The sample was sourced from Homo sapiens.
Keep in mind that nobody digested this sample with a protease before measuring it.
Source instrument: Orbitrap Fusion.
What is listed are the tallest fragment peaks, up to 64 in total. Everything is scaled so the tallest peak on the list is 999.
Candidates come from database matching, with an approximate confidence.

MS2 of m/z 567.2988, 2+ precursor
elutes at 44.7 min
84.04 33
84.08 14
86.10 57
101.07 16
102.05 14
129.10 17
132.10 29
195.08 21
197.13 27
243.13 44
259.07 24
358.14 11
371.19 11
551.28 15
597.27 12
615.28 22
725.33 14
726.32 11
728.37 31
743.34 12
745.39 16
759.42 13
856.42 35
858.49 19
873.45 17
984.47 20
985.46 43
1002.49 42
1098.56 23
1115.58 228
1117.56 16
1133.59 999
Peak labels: y1 at 132.10; y6 at 759.42; y7 at 858.49; b6 at 745.39; b7 at 873.45; b8 at 1002.49; y2-H2O at 243.13; y3-H2O at 371.19; b2-NH3 at 259.07; b3-NH3 at 358.14; b5-NH3 at 615.28; b6-NH3 at 728.37; b7-NH3 at 856.42; b8-NH3 at 985.46; a1 at 101.07; p at 1133.59; Imm-E-H2O at 84.04; Imm-K-NH3 at 84.08; Imm-L/I at 86.10; Imm-E at 102.05
Likeliest peptide: QM(ox)VKELQEI - 0.99
Mods: oxidation on M2; Calculated mass: 1132.5798 Da; Mass error: +2.9 ppm; Matched intensity: 78%; Bond coverage: 5 of 8; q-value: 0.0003; Source protein: NF-kappa-B inhibitor alpha (NFKBIA, P25963); Protein positions: 44-52; Organism: Homo sapiens